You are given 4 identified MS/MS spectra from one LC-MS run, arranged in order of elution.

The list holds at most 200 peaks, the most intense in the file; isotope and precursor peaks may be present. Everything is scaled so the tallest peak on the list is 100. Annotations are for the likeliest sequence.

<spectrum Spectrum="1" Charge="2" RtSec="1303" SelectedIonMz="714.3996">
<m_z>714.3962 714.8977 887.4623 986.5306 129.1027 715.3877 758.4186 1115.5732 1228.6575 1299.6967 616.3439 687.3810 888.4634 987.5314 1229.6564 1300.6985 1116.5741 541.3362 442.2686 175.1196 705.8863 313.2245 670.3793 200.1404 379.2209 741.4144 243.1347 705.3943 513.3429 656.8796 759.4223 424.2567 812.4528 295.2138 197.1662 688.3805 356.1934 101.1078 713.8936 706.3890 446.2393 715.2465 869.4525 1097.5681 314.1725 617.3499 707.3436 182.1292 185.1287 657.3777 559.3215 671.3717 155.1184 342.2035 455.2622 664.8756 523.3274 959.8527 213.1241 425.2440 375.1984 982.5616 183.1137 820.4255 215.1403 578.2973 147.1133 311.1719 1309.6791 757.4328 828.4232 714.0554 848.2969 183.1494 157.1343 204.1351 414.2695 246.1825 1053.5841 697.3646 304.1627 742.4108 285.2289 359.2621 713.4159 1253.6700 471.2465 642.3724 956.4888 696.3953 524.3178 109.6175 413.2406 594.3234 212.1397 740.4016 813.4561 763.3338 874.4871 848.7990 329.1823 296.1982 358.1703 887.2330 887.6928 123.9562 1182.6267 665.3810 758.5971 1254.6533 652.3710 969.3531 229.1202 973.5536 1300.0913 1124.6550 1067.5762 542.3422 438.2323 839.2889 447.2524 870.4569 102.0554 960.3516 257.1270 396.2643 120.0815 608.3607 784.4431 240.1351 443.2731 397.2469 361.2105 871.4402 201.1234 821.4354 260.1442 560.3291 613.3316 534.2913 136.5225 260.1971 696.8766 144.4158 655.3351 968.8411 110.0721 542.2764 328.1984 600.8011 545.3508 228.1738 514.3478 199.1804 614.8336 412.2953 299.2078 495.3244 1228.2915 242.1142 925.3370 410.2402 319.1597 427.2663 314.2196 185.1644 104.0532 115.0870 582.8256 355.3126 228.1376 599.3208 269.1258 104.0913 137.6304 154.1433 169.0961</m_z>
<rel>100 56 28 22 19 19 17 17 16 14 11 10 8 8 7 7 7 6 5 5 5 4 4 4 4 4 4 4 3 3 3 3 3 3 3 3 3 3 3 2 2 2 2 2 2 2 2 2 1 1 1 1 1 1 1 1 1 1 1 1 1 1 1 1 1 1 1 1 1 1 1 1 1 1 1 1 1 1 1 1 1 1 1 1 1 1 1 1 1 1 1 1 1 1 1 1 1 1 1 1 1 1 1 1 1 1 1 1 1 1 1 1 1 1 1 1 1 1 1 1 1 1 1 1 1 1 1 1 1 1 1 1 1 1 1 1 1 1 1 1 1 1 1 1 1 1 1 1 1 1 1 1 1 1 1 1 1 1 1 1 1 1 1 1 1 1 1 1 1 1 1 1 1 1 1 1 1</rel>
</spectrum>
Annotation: a1 (101.1078), imm(E) (102.0554), AL-CO internal (157.1343), y1 (175.1196), b2-H2O (182.1292), b2-NH3 (183.1137), AL internal (185.1287), b2 (200.1404), EV-CO internal (201.1234), LE-CO internal (215.1403), EV internal (229.1202), LE internal (243.1347), a3 (285.2289), b3-H2O (295.2138), b3-NH3 (296.1982), y2 (304.1627), b3 (313.2245), ALE internal (314.1725), LEV internal (342.2035), y3-NH3 (358.1703), y3 (375.1984), ALEV internal (413.2406), a4 (414.2695), b4-H2O (424.2567), b4-NH3 (425.2440), b4 (442.2686), b4 13C (443.2731), y4 (446.2393), LEVE internal (471.2465), a5 (513.3429), a5 13C (514.3478), b5-H2O (523.3274), b5 (541.3362), b5 13C (542.3422), y5 (559.3215), y5 13C (560.3291), y6-NH3 (599.3208), y12(2+) (614.8336), y6 (616.3439), y6 13C (617.3499), b6-H2O (652.3710), b6 (670.3793), y7 (687.3810), y7 13C (688.3805), prec-H2O(2+) (705.3943), prec-NH3(2+) (705.8863), prec-NH3(2+) 13C (706.3890), prec(2+) (714.3962), prec(2+) 13C (714.8977), y8-H2O (740.4016), b7 (741.4144), y8 (758.4186), y8 13C (759.4223), b8 (812.4528), b8 13C (813.4561), y9-H2O (869.4525), y9-H2O 13C (870.4569), y9 (887.4623), y9 13C (888.4634), b10 (982.5616), y10 (986.5306), y10 13C (987.5314), y11-H2O (1097.5681), y11 (1115.5732), y11 13C (1116.5741), y12 (1228.6575), y12 13C (1229.6564), b13 (1253.6700), y13 (1299.6967), y13 13C (1300.6985)
Shortlist:
1) KALEVEAAGLAAER	near certain

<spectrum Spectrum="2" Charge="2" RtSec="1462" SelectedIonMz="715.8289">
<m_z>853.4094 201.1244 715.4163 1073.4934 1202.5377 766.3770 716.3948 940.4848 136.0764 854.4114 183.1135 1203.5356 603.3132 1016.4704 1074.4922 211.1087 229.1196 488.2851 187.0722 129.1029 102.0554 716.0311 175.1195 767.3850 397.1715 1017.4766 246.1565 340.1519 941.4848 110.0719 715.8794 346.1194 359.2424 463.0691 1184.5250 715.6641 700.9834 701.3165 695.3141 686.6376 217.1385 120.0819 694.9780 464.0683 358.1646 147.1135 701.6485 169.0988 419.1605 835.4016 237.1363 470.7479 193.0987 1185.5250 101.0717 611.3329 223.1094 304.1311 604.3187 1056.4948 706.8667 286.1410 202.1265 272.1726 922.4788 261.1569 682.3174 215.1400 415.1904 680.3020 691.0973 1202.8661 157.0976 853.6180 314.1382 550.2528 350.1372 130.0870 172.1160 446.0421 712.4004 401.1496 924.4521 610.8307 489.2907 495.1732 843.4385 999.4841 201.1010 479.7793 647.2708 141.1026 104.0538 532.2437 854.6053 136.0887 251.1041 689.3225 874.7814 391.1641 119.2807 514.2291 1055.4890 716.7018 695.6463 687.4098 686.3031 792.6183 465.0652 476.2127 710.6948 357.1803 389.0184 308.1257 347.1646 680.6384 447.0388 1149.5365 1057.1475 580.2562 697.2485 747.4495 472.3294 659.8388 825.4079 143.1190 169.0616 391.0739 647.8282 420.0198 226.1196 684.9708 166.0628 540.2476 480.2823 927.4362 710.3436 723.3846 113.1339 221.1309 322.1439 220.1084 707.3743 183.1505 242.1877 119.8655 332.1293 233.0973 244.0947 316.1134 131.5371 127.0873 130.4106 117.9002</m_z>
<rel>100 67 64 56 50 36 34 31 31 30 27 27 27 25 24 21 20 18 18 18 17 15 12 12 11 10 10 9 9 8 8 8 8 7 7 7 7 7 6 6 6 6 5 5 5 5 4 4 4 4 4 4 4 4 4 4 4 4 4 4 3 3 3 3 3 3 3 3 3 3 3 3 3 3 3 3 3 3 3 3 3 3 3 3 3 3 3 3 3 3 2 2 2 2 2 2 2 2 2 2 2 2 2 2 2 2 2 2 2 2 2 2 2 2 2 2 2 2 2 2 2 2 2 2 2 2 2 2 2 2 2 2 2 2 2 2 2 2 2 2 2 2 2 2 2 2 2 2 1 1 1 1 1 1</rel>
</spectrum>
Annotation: a1 (102.0554), imm(Y) (136.0764), EG-H2O internal (169.0616), y1 (175.1195), EG internal (187.0722), a2 (201.1244), a2 13C (202.1265), b2-H2O (211.1087), YS-CO internal (223.1094), b2 (229.1196), y2 (246.1565), YS internal (251.1041), VEG internal (286.1410), GYS internal (308.1257), b3-H2O (340.1519), EGY internal (350.1372), b3 (358.1646), y3 (359.2424), b4-H2O (397.1715), y4 (488.2851), y4 13C (489.2907), SYDE internal (495.1732), y5 (603.3132), y5 13C (604.3187), b6-H2O (647.2708), y6 (766.3770), y6 13C (767.3850), y7-H2O (835.4016), y7 (853.4094), y7 13C (854.4114), y8 (1016.4704), y8 13C (1017.4766), y9-H2O (1055.4890), y9 (1073.4934), y9 13C (1074.4922), y10-H2O (1184.5250), y10-H2O 13C (1185.5250), y10 (1202.5377), y10 13C (1203.5356)
Shortlist:
1) EVEGYSYDEIAR	near certain

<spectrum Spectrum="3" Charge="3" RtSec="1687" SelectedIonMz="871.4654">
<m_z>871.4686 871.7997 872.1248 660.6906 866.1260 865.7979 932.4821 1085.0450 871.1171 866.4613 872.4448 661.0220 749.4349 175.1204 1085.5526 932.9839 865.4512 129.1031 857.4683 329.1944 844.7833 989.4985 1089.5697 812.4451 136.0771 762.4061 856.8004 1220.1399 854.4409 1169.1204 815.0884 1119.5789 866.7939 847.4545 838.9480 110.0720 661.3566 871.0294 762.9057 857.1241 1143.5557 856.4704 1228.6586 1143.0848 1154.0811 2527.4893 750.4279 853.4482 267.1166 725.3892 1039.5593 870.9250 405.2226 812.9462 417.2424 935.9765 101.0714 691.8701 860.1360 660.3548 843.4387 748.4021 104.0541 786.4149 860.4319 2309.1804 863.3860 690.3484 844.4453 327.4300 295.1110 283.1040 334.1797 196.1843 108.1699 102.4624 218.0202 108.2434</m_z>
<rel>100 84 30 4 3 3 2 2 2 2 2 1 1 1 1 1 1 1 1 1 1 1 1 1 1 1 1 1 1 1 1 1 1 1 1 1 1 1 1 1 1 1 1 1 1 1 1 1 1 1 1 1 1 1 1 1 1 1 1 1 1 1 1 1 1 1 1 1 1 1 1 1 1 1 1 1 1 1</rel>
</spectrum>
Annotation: imm(Q) (101.0714), imm(H) (110.0720), imm(Y) (136.0771), y1 (175.1204), b3 (334.1797), b4 (405.2226), y11(2+) (691.8701), y12(2+) (748.4021), y6 (749.4349), b13(2+) (762.4061), b13(2+) 13C (762.9057), y13(2+) (812.4451), y13(2+) 13C (812.9462), b8-NH3 (843.4387), b8-NH3 13C (844.4453), prec-H2O(3+) (865.4512), prec-NH3(3+) (865.7979), prec-NH3(3+) 13C (866.1260), prec-NH3(3+) 13C2 (866.4613), prec-NH3(3+) 13C3 (866.7939), prec(3+) (871.4686), prec(3+) 13C (871.7997), b16(2+) (932.4821), b16(2+) 13C (932.9839), b9 (989.4985), y9 (1089.5697), b19(2+) (1119.5789), b20(2+) (1169.1204), y10-NH3 (1228.6586)
Shortlist:
1) GLYALDRAEQLHRPQDNIFVTR	very likely

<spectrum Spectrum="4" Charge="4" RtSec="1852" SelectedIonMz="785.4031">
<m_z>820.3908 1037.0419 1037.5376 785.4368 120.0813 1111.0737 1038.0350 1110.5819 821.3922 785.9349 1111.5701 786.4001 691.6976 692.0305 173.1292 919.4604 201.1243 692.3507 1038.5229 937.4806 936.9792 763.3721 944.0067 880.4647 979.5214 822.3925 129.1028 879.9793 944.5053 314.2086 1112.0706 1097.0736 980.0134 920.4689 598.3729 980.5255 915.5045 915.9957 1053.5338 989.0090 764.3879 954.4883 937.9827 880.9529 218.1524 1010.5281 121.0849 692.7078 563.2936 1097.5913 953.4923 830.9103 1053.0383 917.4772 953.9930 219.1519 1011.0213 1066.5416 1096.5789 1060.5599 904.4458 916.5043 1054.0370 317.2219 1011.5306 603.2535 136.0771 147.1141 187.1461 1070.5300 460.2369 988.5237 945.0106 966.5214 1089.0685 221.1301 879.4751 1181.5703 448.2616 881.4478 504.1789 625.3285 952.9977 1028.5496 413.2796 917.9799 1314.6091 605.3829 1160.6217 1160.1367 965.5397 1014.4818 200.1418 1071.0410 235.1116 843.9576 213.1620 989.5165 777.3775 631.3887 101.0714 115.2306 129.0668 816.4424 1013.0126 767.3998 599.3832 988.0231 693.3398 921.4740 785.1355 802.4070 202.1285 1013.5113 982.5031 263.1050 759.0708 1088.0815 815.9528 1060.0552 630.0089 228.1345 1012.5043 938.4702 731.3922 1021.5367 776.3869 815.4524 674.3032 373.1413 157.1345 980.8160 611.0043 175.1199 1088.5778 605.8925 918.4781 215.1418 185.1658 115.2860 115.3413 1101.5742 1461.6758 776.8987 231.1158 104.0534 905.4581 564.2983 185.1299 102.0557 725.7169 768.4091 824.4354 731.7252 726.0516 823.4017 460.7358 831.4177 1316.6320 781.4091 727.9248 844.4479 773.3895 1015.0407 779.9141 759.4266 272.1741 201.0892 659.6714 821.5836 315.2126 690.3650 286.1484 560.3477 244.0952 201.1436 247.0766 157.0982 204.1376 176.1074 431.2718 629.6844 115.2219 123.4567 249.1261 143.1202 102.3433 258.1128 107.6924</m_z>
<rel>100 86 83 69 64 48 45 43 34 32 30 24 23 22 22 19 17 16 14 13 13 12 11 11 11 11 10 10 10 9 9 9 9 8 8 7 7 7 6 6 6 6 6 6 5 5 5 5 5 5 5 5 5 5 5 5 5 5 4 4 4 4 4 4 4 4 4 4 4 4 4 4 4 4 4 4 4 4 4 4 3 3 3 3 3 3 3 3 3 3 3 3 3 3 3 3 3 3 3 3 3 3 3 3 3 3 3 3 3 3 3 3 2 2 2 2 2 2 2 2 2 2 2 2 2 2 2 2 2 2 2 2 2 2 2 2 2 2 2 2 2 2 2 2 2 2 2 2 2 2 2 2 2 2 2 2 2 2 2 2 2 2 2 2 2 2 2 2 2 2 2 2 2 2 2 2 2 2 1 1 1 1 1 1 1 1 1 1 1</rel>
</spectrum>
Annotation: AG-CO internal (101.0714), imm(E) (102.0557), imm(M) (104.0534), imm(F) (120.0813), imm(F) 13C (121.0849), AG internal (129.0668), y1-H2O (129.1028), y1 (147.1141), VG internal (157.0982), a2 (173.1292), VL-CO internal (185.1658), y2-H2O (200.1418), EA internal (201.0892), b2 (201.1243), b2 13C (202.1285), VL internal (213.1620), y2 (218.1524), VGA internal (228.1345), MV internal (231.1158), DF-CO internal (235.1116), GAD internal (244.0952), DM internal (247.0766), EAG internal (258.1128), DF internal (263.1050), b3 (314.2086), b3 13C (315.2126), y3 (317.2219), GAED internal (373.1413), b4 (413.2796), LVFA internal (431.2718), y4 (448.2616), y9(2+) (460.2369), y9(2+) 13C (460.7358), b5 (560.3477), y5 (563.2936), y5 13C (564.2983), b18(3+) (629.6844), b6 (631.3887), b20(3+) (691.6976), b20(3+) 13C (692.0305), y7 (763.3721), b15(2+) (815.4524), b15(2+) 13C (815.9528), b24(3+) (816.4424), y8 (820.3908), y8 13C (821.3922), y8 13C2 (822.3925), y8 13C3 (823.4017), b16(2+) (879.9793), b17(2+) (915.5045), y9 (919.4604), y9 13C (920.4689), y9 13C2 (921.4740), b18(2+) (944.0067), b18(2+) 13C (944.5053), b18(2+) 13C2 (945.0106), b19(2+) (979.5214), b20-NH3(2+) (1028.5496), b20(2+) (1037.0419), b20(2+) 13C (1037.5376), b20(2+) 13C2 (1038.0350), y10 (1066.5416), b21-H2O(2+) (1101.5742), b21(2+) (1110.5819), b21(2+) 13C (1111.0737), b21(2+) 13C2 (1111.5701), b21(2+) 13C3 (1112.0706), y11 (1181.5703)
Shortlist:
1) TVLVFAKGEKAREAEEAGADFVGAEDMVAK	near certain

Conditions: Origin (species): Desulfofundulus sp. TPOSR. Experimental condition: strain: TPOSR (DSM 110707); genome: GCF_011393055.1; material: cells; treatment: lactate (20 mM) as electron donor; time: mid-exponential phase. Digestion was done with trypsin. Spectra were recorded on Orbitrap Exploris 480 using HCD fragmentation.